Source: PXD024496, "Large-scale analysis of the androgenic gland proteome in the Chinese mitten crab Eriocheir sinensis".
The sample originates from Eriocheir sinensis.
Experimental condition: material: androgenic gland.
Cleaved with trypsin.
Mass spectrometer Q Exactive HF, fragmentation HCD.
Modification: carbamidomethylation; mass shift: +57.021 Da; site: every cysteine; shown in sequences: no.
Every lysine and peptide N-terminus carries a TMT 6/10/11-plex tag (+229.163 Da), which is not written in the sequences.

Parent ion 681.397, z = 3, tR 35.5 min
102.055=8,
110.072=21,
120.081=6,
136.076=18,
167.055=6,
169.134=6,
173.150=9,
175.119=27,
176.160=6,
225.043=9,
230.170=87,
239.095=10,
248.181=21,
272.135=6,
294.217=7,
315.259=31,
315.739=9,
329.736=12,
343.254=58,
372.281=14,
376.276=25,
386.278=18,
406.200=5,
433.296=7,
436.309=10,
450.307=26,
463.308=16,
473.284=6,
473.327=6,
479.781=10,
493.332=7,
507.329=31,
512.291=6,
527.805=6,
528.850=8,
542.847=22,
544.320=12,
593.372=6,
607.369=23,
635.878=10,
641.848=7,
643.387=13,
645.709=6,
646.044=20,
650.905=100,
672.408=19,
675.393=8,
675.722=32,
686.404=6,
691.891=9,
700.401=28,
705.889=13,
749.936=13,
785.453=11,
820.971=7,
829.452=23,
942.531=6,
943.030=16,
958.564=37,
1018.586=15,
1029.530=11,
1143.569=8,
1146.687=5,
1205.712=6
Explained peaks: 102.06: imm. E | 175.12: y1 | 230.17: whole tag | 272.14: y2-NH3 | 294.22: b1^2 | 329.74: b2^2 | 386.28: b3^2 | 450.31: b4^2 | 473.28: y4 | 507.33: b5^2 | 542.85: b6^2 | 544.32: y5 | 607.37: b7^2 | 635.88: b8^2 | 643.39: y6 | 675.39: parent-H2O^3 | 675.72: parent-NH3^3 | 691.89: b9-NH3^2 | 700.40: b9^2 | 749.94: b10^2 | 785.45: b11^2 | 820.97: b12^2 | 829.45: y8 | 1029.53: y10 | 1143.57: y11
Possible peptides:
1. KALQNAEGEVAALNR (0.99)
PTMs: only the fixed ones
Molecular formula: C82[13C]8H154N24[15N]2O27
Monoisotopic mass: 2041.1686 Da
Explained intensity: 44%
Bonds covered: 13 of 14
Protein: Tropomyosin (A4URH3)
Residues: 76-90
Measured neutral mass: 2041.169 Da
Peptide ends: one end was not made by the enzyme
Order not fixed by the main ion series: L13-N14